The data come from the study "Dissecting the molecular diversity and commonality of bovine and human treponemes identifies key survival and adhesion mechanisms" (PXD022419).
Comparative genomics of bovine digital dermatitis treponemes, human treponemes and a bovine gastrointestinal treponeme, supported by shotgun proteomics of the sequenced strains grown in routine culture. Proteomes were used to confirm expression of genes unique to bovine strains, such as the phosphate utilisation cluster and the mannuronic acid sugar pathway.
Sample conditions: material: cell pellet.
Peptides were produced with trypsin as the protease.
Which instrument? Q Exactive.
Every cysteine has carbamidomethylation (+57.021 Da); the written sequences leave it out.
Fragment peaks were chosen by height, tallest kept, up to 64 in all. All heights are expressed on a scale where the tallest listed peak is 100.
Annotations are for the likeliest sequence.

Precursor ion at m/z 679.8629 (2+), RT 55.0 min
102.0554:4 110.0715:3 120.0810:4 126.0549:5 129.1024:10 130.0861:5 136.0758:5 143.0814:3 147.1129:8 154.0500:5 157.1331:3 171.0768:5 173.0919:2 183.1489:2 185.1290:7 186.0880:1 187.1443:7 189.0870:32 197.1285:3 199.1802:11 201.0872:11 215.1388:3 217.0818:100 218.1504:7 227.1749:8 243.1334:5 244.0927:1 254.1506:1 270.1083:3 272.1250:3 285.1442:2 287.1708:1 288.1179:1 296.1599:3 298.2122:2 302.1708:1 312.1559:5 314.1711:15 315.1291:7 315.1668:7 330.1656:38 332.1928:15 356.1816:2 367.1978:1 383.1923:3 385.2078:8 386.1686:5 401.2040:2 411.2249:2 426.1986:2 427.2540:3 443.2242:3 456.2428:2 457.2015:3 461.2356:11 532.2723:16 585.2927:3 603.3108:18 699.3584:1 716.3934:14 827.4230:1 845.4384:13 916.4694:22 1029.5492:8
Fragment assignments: {"147.11": "y1+", "218.15": "y2+", "332.19": "y3+", "461.24": "y4+", "532.27": "y5+", "603.31": "y6+", "716.39": "y7+", "845.44": "y8+", "916.47": "y9+", "1029.55": "y10+", "217.08": "b2+", "330.17": "b3+", "129.10": "y1-H2O+", "130.09": "y1-NH3+", "315.17": "y3-NH3+", "443.22": "y4-H2O+", "827.42": "y8-H2O+", "312.16": "b3-H2O+", "189.09": "a2+", "302.17": "a3+", "143.08": "AA internal", "157.13": "LA-CO internal", "173.09": "AE-CO internal", "185.13": "LA internal", "186.09": "NA internal", "199.18": "LL-CO internal", "201.09": "AE internal", "215.14": "EL-CO internal", "227.17": "LL internal", "243.13": "EL internal", "244.09": "EN internal", "272.13": "AAE internal", "296.16": "LAE-H2O internal", "298.21": "LLA internal", "314.17": "LAE internal", "315.13": "AEN internal", "385.21": "AELA internal", "386.17": "AAEN internal", "427.25": "ELLA internal", "102.06": "E immonium"}
Candidate sequences:
- SELLAELAAENAK: 99%
Mods: none; Elemental formula: C58H99N15O22; Calculated monoisotopic mass: 1357.7089 Da; Precursor mass error: +1.7 ppm; Cleavages seen: 11 of 12; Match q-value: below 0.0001; Protein: Band 7 domain-containing protein (FUT82_07710, A0A0B7H018); Order not fixed by the main ion series: S1-E2